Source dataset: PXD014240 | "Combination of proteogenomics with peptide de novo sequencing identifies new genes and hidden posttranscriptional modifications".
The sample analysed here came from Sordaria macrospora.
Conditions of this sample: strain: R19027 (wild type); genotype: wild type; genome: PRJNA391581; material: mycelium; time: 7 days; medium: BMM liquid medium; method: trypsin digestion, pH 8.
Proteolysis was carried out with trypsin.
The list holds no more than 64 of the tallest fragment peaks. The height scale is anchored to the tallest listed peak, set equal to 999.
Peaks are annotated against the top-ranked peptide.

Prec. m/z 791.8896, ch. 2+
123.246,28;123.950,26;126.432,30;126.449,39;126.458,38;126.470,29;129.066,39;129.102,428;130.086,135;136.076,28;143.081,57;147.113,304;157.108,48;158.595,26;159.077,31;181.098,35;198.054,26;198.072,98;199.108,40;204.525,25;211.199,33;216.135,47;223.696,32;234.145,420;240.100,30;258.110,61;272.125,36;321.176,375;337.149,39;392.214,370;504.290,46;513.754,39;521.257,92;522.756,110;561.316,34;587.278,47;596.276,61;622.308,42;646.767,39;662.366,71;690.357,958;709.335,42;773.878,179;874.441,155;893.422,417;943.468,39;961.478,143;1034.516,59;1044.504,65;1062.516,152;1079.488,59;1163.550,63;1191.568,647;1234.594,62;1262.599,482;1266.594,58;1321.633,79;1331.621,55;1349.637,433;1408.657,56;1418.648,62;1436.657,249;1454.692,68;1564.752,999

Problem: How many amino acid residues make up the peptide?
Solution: It contains 15 residues.

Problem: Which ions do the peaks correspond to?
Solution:
147.113: y1
234.145: y2
321.176: y3
392.214: y4
521.257: y5
622.308: y6
709.335: y7
893.422: y9
1079.488: y11
504.290: b4
561.316: b5
690.357: b6
874.441: b8
961.478: b9
1062.516: b10
1191.568: b11
596.276: b11²⁺
1262.599: b12
1349.637: b13
1436.657: b14
129.102: y1-H2O
130.086: y1-NH3
216.135: y2-H2O
1408.657: y14-H2O
943.468: b9-H2O
1044.504: b10-H2O
522.756: b10-H2O²⁺
587.278: b11-H2O²⁺
1331.621: b13-H2O
1418.648: b14-H2O
662.366: a6
1321.633: a13
159.077: internal AS
272.125: internal PSS

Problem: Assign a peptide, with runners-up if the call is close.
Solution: RFSIGEPSSTEASSK (confidence 99%)

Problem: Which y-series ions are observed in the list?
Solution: y1, y2, y3, y4, y5, y6, y7, y9 and y11.

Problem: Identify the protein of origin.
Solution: Aminotransferase class I/classII large domain-containing protein (SMACR_07234, A0A8S8ZL35), residues 33 to 47.